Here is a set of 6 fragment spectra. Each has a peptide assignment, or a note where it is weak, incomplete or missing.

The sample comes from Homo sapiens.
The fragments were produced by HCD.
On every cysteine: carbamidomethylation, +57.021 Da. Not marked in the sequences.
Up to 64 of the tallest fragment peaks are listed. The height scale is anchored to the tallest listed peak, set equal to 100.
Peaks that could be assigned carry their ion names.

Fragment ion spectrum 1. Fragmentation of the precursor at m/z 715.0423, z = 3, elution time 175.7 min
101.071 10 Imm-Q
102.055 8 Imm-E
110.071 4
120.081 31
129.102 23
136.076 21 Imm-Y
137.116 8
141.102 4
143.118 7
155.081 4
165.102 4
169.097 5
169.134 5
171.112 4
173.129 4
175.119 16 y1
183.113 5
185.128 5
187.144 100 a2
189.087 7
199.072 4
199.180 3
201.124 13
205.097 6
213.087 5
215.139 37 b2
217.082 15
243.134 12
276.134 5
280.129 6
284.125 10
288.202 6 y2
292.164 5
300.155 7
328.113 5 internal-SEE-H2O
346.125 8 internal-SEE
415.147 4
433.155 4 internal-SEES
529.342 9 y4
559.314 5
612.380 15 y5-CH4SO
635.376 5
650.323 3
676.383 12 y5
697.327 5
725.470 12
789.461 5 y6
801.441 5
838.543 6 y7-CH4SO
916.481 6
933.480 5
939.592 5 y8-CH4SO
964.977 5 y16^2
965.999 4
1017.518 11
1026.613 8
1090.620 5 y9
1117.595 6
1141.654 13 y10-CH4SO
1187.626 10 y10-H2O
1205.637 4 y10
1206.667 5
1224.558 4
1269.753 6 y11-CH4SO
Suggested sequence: TLSEESYKDSTLIM[Oxidation]QLLR
Estimated confidence: fairly high, 90%
Monoisotopic mass: 2142.0878 Da
Intensity explained: 51%

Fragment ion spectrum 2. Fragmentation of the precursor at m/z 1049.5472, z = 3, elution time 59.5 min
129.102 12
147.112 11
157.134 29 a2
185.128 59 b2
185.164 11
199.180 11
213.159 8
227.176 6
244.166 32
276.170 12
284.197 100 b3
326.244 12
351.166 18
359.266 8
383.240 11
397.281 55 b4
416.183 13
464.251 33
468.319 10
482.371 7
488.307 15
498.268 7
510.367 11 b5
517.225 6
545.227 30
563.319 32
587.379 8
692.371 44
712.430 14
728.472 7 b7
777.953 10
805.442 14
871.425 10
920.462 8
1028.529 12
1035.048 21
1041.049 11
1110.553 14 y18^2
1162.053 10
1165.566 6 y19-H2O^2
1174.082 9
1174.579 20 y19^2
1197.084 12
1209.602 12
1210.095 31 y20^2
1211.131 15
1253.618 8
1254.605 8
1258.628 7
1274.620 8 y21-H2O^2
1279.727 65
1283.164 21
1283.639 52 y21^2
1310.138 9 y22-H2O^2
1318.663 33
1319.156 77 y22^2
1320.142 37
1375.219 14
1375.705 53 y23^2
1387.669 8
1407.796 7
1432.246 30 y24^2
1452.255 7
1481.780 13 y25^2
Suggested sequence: ALVLIAFAQYLQ[Deamidated]QCPFEDHVKLVNEVT
Estimated confidence: very low, 30%
Alternative assignments: ALVLIAFAQYLQQ[Deamidated]CPFEDHVKLVNEVT (very low, 30%); ALVLIAFAQ[Deamidated]YLQQCPFEDHVKLVNEVT (very low, 25%); ALVLIAFAQYLQQCPFEDHVKLVN[Deamidated]EVT (very low, 5%)
These differ only in where the modification sits.

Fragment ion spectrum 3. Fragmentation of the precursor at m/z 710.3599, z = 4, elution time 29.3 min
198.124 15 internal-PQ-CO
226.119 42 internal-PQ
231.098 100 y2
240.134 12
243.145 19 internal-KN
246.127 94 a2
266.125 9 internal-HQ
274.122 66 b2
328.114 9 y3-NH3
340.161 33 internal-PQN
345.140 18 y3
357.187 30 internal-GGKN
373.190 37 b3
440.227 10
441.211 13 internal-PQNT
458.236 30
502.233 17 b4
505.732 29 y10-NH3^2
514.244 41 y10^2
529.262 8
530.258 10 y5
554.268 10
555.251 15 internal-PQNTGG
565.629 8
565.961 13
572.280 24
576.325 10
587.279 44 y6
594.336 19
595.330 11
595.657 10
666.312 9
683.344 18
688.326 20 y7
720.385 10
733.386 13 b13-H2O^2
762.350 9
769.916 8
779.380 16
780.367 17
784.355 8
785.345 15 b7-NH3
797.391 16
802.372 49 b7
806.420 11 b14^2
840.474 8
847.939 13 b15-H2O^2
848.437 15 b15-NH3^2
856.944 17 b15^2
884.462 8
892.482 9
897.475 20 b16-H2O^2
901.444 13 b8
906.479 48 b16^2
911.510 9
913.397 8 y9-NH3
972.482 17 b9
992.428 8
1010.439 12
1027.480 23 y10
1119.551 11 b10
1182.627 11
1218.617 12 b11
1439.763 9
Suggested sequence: CLVEKGDVAFVKHQTVPQNTGGKNPD
Estimated confidence: high, 99%
Monoisotopic mass: 2837.4130 Da
Intensity explained: 73%

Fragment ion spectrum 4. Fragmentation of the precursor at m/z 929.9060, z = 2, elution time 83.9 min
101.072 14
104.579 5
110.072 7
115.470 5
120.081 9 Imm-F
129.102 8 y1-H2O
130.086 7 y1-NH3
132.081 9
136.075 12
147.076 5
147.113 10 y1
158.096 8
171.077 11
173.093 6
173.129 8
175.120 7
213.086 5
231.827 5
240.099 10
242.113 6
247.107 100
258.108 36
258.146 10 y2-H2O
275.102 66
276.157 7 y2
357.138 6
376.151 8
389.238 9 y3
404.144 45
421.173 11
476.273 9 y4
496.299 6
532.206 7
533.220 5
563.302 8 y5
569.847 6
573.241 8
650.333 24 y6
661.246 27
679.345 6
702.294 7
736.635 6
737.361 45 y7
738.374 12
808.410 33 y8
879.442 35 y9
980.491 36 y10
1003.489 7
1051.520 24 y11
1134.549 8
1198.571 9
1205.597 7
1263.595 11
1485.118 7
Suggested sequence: [Acetyl]-DFENEMATAASSSSLEK
Estimated confidence: high, 99%
Monoisotopic mass: 1857.7938 Da
Intensity explained: 34%

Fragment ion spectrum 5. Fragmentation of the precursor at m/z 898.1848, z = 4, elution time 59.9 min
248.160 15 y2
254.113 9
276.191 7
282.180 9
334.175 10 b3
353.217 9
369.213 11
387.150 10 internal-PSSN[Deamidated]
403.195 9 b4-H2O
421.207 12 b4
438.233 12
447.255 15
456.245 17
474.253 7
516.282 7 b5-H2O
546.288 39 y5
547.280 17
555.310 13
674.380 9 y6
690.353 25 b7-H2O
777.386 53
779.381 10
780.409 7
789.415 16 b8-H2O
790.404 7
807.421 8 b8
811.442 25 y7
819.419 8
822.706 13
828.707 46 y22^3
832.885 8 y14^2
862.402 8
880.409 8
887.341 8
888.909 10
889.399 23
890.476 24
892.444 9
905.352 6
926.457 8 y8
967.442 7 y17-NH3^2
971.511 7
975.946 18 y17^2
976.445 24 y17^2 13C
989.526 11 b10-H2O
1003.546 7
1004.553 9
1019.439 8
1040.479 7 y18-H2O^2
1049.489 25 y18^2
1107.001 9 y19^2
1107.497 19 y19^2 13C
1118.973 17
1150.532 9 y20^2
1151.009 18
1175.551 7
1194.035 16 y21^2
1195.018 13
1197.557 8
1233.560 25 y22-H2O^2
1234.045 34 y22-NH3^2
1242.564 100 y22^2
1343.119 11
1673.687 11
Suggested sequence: GLYSLSSVVTVPSSN[Deamidated]FGTQTYTCNVDHKPSNTK
Estimated confidence: medium, 80%
Alternative assignments: GLYSLSSVVTVPSSNFGTQ[Deamidated]TYTCNVDHKPSNTK (very low, 5%)
These differ only in where the modification sits.

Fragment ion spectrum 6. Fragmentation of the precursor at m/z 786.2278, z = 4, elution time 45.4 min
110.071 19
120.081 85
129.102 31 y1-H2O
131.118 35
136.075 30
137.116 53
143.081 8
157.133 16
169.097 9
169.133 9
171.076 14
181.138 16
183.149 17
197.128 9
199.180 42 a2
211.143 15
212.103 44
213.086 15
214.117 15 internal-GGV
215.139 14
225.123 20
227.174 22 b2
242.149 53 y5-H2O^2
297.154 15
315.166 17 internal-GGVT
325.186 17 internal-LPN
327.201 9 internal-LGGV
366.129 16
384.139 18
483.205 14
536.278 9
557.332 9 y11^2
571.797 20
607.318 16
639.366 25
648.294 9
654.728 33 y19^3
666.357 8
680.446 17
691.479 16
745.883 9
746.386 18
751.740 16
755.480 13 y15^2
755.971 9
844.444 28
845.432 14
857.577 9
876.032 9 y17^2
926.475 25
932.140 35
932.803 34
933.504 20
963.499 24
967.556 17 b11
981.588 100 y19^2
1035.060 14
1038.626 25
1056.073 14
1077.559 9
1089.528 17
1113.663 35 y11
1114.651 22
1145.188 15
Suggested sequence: LLGGVTIAQGGVLPNIQAVLLPKKTSATVGPK selected as M+1
Estimated confidence: low, 60%
Alternative assignments: anything else (low, 40%)